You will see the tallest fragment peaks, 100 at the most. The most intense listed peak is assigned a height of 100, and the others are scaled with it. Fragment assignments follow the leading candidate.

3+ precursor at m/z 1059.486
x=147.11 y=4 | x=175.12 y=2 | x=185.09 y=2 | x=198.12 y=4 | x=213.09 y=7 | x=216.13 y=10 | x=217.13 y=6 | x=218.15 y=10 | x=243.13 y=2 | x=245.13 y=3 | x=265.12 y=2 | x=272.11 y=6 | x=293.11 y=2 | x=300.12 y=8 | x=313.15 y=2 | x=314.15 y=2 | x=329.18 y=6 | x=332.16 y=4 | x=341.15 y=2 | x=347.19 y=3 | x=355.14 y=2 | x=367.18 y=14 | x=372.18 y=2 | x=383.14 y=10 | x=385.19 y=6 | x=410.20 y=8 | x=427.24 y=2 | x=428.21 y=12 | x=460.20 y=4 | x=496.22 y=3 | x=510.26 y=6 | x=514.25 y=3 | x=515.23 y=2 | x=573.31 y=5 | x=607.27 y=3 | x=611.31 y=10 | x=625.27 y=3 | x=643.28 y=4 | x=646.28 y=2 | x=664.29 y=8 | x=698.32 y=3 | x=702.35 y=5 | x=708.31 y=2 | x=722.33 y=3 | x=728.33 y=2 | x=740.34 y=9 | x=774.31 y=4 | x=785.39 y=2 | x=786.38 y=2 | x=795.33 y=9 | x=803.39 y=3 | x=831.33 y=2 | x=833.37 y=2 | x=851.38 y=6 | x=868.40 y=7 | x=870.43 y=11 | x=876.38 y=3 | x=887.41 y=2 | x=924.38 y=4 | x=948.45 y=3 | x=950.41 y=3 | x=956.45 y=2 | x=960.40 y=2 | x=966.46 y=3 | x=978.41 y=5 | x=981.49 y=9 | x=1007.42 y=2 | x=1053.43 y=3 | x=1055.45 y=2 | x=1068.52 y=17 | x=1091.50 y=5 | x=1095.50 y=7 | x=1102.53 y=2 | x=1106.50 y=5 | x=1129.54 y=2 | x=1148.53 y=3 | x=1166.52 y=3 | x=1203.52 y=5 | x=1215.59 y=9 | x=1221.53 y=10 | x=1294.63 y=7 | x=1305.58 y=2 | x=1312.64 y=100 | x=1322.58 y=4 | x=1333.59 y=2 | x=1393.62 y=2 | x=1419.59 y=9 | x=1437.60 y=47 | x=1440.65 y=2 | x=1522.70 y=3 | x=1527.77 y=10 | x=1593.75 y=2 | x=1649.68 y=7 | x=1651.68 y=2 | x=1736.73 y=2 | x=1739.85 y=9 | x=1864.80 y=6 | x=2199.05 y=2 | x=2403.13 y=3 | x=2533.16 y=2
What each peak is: 1312.64 = y11; 1437.60 = b12; 1068.52 = y9; 367.18 = b3-H2O; 428.21 = int. PDSK; 870.43 = y15(2+); 1527.77 = y13; 611.31 = y5; 216.13 = int. SK; 218.15 = y2; 1221.53 = b10; 1215.59 = y10; 1739.85 = y15; 1419.59 = b12-H2O; 981.49 = y8; 740.34 = y6; 300.12 = int. PDS; 1649.68 = b14; 868.40 = y7; 1294.63 = y11-H2O; 213.09 = int. DP; 1864.80 = b16; 385.19 = b3; 217.13 = int. PF-CO; 510.26 = y4; 272.11 = b2; 851.38 = y7-NH3; 329.18 = y3-H2O; 1203.52 = b10-H2O; 1091.50 = y19-NH3(2+); 1106.50 = b9; 702.35 = int. PFSLQE; 978.41 = b8; 573.31 = int. PFSLQ; 924.38 = b16-NH3(2+); 147.11 = y1; 774.31 = b6; 460.20 = int. KDTD; 198.12 = int. SK-H2O; 1322.58 = b11; 332.16 = int. PFS; 643.28 = b5; 625.27 = b5-H2O; 245.13 = int. PF; 722.33 = y6-H2O; 950.41 = a8; 2403.13 = y21; 347.19 = y3; 496.22 = b4-H2O; 243.13 = int. LE; 185.09 = int. DP-CO; 2199.05 = y19; 1736.73 = b15; 372.18 = int. LEE; 831.33 = b7; 314.15 = int. PFS-H2O; 960.40 = b8-H2O; 265.12 = int. TY; 293.11 = int. YE
Best hit: C[+39.9949]KLEEMGFKDTDPDSKPFSLQETYEAK
Estimated probability: 0.75
Runners-up: n/a
Measured neutral mass: 3175.436 Da

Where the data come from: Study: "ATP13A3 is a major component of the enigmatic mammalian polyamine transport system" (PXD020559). Species: Cricetulus griseus. Recorded for this sample: strain: CHO cells; material: cells; extract: membrane fraction. Enzyme: trypsin. MS/MS acquired on Q Exactive HF. The peak lists were processed by MaxQuant, which moves fragments of known charge to their 1+ m/z.